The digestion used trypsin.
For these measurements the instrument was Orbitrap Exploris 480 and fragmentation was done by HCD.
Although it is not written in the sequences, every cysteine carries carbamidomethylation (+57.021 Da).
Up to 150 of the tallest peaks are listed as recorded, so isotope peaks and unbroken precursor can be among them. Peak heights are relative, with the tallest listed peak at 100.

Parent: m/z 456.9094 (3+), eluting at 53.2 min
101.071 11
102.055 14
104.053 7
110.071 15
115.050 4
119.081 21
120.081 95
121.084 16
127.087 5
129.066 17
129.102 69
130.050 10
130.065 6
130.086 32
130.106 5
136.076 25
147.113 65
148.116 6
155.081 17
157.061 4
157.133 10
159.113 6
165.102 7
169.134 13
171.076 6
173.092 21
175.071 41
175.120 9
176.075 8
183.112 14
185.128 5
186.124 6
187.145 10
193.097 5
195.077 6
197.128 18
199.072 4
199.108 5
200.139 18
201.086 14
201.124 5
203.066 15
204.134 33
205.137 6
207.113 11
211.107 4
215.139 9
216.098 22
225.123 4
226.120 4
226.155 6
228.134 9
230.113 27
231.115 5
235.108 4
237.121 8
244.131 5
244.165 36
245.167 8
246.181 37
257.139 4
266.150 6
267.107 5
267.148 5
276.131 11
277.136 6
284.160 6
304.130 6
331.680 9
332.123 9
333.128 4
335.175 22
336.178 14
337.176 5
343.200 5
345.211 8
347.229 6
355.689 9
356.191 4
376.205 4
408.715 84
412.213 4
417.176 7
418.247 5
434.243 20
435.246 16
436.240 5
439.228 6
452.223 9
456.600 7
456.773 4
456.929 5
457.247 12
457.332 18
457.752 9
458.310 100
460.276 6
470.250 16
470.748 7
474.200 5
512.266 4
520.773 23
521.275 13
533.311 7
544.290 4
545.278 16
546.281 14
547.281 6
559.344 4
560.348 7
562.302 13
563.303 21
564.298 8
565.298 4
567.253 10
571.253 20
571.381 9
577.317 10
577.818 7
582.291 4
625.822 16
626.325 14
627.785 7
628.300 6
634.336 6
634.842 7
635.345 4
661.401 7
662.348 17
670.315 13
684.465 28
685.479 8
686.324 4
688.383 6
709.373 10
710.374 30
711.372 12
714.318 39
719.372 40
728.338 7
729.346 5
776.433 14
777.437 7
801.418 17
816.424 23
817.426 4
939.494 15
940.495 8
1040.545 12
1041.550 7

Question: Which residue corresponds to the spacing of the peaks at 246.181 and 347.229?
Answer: Here the gap is 101.048, a match for threonine (T) with its residue mass of 101.048.

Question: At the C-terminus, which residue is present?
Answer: Lysine [K].

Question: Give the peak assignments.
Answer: 147.113 -> y1 +K, 246.181 -> y2 +V, 347.229 -> y3 +T, 533.311 -> y4 +W, 661.401 -> y5 +K, 776.433 -> y6 +D, 939.494 -> y7 +Y, 470.250 -> y7 2+, 1040.545 -> y8 +T, 520.773 -> y8 2+, 577.317 -> y9 2+ +L, 634.336 -> y10 2+ +N, 216.098 -> b2 +TN, 129.102 -> y1-H2O, 130.086 -> y1-NH3, 512.266 -> y8-NH3 2+, 625.822 -> y10-NH3 2+, 199.072 -> b2-NH3, 136.076 -> immonium Y, 148.116 -> y1 M+1, 470.748 -> y7 2+ M+1, 521.275 -> y8 2+ M+1, 577.818 -> y9 2+ M+1, 626.325 -> y10-NH3 2+ M+1, 634.842 -> y10 2+ M+1, 635.345 -> y10 2+ M+2, 777.437 -> y6 M+1, 940.495 -> y7 M+1, 1041.550 -> y8 M+1

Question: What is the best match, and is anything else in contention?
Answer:
  TNLTYDKWTVK, probability 99%